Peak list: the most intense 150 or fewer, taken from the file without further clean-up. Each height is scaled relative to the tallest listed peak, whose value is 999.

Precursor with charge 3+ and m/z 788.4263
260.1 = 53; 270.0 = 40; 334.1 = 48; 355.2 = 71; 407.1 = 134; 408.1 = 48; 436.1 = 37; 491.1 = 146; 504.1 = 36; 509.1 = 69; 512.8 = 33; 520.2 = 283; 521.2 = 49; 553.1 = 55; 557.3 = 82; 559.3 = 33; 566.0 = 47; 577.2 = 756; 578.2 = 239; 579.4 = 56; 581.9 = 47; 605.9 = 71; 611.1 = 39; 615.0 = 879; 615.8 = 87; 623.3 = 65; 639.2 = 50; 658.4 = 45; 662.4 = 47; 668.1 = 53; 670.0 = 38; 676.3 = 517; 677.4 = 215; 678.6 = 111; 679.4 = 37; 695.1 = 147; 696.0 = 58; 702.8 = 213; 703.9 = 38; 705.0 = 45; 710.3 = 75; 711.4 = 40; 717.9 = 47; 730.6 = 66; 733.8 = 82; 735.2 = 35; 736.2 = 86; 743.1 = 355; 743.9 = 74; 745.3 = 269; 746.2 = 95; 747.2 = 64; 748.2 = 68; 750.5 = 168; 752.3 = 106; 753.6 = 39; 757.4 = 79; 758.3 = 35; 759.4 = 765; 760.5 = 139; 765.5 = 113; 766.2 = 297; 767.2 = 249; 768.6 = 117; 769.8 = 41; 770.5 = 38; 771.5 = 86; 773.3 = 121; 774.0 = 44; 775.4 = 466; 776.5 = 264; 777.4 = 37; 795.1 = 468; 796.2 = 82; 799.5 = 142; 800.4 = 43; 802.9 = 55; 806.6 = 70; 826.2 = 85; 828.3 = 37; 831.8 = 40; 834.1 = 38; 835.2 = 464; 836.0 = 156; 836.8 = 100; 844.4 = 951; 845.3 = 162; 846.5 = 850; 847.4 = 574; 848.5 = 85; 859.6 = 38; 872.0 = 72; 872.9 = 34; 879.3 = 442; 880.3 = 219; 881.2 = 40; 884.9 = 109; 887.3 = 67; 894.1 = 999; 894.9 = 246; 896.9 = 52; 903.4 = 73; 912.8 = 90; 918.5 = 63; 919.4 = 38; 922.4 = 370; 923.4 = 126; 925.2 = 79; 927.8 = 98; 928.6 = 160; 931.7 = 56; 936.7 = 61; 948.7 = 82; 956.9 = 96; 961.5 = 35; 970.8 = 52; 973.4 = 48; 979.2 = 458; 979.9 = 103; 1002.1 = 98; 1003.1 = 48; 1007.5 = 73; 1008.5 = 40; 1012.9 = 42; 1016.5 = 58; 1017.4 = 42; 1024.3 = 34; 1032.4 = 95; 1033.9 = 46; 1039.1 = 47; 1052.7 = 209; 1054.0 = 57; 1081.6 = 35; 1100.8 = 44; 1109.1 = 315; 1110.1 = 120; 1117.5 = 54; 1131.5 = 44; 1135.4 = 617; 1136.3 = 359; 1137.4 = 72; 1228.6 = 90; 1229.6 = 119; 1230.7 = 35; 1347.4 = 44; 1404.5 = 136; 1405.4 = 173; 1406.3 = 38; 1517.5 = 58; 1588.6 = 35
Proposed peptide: YN[-17.0265]TFGEALKQPDGIAVVGIFLK
Match probability: 0.70
Measured neutral mass: 2362.257 Da
Peaks accounted for: 260.1: y2 | 334.1: a3 | 407.1: y3 | 408.1: y3 M+1 | 491.1: b4-H2O | 509.1: b4 | 520.2: y4 | 521.2: y4 M+1 | 557.3: y11-H2O++ or y16+++ | 566.0: b5 | 577.2: y5 | 578.2: y5 M+1 | 615.0: y12++ | 676.3: y6 | 677.4: y6 M+1 | 678.6: y13++ | 695.1: b6 | 696.0: b6 M+1 | 702.8: b13++ | 743.1: y14++ | 748.2: b7-H2O | 759.4: b14++ | 766.2: b7 | 775.4: y7 | 776.5: y7 M+1 | 795.1: b15++ | 799.5: y15++ | 835.2: y16++ | 844.4: b16++ | 846.5: y8 | 847.4: y8 M+1 | 879.3: b8 | 880.3: b8 M+1 | 884.9: b17-H2O++ | 894.1: b17++ | 922.4: b18++ | 979.2: b19++ | 1007.5: b9 | 1008.5: b9 M+1 | 1016.5: y10 | 1017.4: y10 M+1 | 1052.7: b20++ | 1109.1: b21++ | 1131.5: y11 | 1135.4: b10 | 1136.3: b10 M+1 | 1228.6: y12 | 1404.5: b13 | 1588.6: b15

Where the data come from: The protease here was trypsin. MS/MS fragmentation: CID. Fragment m/z values are accurate only to about 0.5.